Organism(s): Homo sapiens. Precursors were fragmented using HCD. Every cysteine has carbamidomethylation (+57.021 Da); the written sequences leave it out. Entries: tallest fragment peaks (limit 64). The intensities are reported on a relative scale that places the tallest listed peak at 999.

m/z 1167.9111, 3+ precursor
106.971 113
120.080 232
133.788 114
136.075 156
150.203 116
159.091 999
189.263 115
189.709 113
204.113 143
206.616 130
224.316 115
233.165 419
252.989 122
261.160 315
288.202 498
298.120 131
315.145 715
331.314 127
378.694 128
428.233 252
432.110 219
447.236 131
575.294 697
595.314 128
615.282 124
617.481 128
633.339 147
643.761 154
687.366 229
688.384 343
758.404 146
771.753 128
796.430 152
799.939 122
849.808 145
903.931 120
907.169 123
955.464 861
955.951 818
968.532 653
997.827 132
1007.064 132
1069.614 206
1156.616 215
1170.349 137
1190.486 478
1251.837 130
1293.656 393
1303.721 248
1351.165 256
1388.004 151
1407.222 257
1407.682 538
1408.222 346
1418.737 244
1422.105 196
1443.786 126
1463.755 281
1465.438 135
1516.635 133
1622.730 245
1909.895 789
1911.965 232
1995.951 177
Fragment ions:
120.080,imm F
136.075,imm Y
159.091,imm W
233.165,a2
261.160,b2
288.202,y2
315.145,internal-WQ
428.233,internal-WQI
447.236,b3
575.294,b4
687.366,y5
688.384,b5
758.404,y6
955.464,y17^2
968.532,y8
1156.616,y10
1407.682,y25^2
1909.895,y17
Proposed peptide: LFWQILN(deam)GQLSQYPGSYSDFSTPLAHFDLR (confidence 75%) / LFWQILNGQ(deam)LSQYPGSYSDFSTPLAHFDLR (confidence 5%) / LFWQILNGQLSQ(deam)YPGSYSDFSTPLAHFDLR (confidence 5%)
The doubt is over which residue is modified.
From protein: Thyroglobulin (TG, P01266)
Protein positions: 867-896